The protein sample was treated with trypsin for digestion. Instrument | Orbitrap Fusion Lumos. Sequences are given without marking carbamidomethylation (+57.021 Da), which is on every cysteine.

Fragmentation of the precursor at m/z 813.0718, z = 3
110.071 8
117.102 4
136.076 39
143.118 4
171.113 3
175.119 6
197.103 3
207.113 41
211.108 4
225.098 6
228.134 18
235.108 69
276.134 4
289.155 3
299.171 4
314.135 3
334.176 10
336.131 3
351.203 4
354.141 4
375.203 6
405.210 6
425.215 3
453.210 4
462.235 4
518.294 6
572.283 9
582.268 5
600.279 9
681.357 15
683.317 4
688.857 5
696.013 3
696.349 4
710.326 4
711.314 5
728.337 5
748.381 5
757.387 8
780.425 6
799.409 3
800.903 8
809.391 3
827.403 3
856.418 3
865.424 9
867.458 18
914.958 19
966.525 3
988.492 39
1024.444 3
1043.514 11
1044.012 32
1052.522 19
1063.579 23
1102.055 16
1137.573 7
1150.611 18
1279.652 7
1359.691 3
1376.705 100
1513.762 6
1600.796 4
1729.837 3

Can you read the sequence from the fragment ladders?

Converting the precursor at m/z 813.0718 (3+) to neutral mass gives 2436.194 Da.

y-ion ladder, read starting at the C-terminus, from H2O plus a proton (19.018):
y1 175.119: +156.101 = R
y3 405.210: +230.091 = maybe E + T, or M + V; order not shown
y4 518.294: +113.084 = L/I
y5 681.357: +163.063 = Y
y6 780.425: +99.068 = V
y7 867.458: +87.033 = S
y8 966.525: +99.067 = V
y9 1063.579: +97.054 = P
y10 1150.611: +87.032 = S
y11 1279.652: +129.041 = E
y12 1376.705: +97.053 = P
y13 1513.762: +137.057 = H
y14 1600.796: +87.034 = S
y15 1729.837: +129.041 = E
Gap between the last y ion and the whole peptide (MH+): 707.36 = unidentified residues

b ions in order from the N-terminus, measured from a proton (1.007):
b2 235.108: +234.101 = maybe A + Y, or F + S, or H + P; order not shown
b3 334.176: +99.068 = V
b4 462.235: +128.059 = Q

From b 462.235, y 1729.837 and the neutral mass: 246.14 = maybe F + V; order not shown

Result: [234.101]VQ[246.14]ESHPESPVSVYL[230.091]R, incomplete where a mass is shown. Leu and Ile weigh the same, so both are written L.

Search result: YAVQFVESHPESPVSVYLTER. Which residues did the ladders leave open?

Gap 234.101 -> YA (234.100)
Gap 246.14 -> FV (246.137)
Gap 230.091 -> TE (230.090)
The peptide's calculated mass is 2436.196 Da.

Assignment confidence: 99%
Fragment ions: y1 at 175.119; y3 at 405.210; y4 at 518.294; y5 at 681.357; y6 at 780.425; y7 at 867.458; y8 at 966.525; y9 at 1063.579; y10 at 1150.611; y11 at 1279.652; y12 at 1376.705; y12++ at 688.857; y13 at 1513.762; y13++ at 757.387; y14 at 1600.796; y14++ at 800.903; y15 at 1729.837; y15++ at 865.424; y16++ at 914.958; y17++ at 988.492; y18++ at 1052.522; y19++ at 1102.055; y20++ at 1137.573; b2 at 235.108; b3 at 334.176; b4 at 462.235; y12-NH3 at 1359.691; y13-H2O++ at 748.381; y15-H2O++ at 856.418; y18-NH3++ at 1044.012; a2 at 207.113; internal AV-CO at 143.118; internal AV at 171.113; internal SH-CO at 197.103; internal SH at 225.098; internal VQ at 228.134; internal QF at 276.134; internal AVQ at 299.171; internal PES at 314.135; internal ESH-H2O at 336.131; internal ESH at 354.141; internal VQF at 375.203; internal VESH at 453.210; Imm-H at 110.071; Imm-Y at 136.076